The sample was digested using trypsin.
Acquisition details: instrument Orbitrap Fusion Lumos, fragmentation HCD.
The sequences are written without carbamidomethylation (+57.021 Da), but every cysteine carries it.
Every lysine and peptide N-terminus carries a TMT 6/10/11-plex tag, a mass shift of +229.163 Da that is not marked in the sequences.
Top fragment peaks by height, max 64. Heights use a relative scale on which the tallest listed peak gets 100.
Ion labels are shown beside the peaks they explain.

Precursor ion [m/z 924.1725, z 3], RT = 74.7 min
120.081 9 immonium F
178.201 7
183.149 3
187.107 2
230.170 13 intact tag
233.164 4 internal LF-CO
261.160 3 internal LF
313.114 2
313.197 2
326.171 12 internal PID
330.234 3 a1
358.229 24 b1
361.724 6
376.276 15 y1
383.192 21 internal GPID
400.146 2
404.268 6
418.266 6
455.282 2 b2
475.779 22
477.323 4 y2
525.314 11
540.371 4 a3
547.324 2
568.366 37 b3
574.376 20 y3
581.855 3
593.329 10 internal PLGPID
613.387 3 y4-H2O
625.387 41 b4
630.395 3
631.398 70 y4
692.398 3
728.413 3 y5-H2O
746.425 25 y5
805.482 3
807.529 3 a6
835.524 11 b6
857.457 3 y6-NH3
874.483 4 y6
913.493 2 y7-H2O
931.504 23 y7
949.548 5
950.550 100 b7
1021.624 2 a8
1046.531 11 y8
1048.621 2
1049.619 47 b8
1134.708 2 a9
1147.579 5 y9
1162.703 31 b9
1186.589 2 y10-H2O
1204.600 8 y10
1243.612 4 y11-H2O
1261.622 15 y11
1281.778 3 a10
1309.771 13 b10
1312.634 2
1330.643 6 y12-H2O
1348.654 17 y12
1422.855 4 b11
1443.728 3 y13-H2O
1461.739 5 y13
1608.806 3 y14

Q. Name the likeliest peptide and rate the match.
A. QPLGPIDVLFLSGGTDGQDGPTK
How sure: 99%
Alternative assignments: n/a

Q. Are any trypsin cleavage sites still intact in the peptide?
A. None.

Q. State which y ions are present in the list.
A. y1, y2, y3, y4, y5, y6, y7, y8, y9, y10, y11, y12, y13 and y14.

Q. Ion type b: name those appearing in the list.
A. b1, b2, b3, b4, b6, b7, b8, b9, b10 and b11.